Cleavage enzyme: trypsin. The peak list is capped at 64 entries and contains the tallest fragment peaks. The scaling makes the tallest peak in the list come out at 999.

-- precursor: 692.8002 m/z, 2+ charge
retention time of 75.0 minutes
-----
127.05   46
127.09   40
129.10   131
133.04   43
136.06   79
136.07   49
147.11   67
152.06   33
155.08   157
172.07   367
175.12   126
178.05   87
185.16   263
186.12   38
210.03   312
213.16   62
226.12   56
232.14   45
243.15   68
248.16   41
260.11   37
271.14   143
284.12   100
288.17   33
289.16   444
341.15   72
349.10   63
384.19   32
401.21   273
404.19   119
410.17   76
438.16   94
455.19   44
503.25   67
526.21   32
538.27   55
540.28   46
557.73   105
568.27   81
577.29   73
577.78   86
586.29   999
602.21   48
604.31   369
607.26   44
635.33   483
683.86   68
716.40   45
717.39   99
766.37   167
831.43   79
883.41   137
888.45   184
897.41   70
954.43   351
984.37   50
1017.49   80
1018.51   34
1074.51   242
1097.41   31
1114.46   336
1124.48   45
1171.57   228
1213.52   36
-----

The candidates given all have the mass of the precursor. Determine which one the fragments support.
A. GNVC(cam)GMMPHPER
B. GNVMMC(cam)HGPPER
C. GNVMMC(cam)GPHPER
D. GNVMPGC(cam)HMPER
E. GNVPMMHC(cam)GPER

Answer: A

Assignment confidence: 99%
Fragment annotation: 133.04 (imm(C(cam))), 172.07 (b(2)), 175.12 (y(1)), 243.15 (a(3)), 271.14 (b(3)), 349.10 (internal C(cam)GM), 384.19 (y(3)-NH3), 401.21 (y(3)), 538.27 (y(4)), 557.73 (y(9)^2), 602.21 (b(6)-NH3), 607.26 (y(10)^2), 635.33 (y(5)), 766.37 (y(6)), 897.41 (y(7)), 954.43 (y(8)), 984.37 (b(9)), 1114.46 (y(9)), 1213.52 (y(10))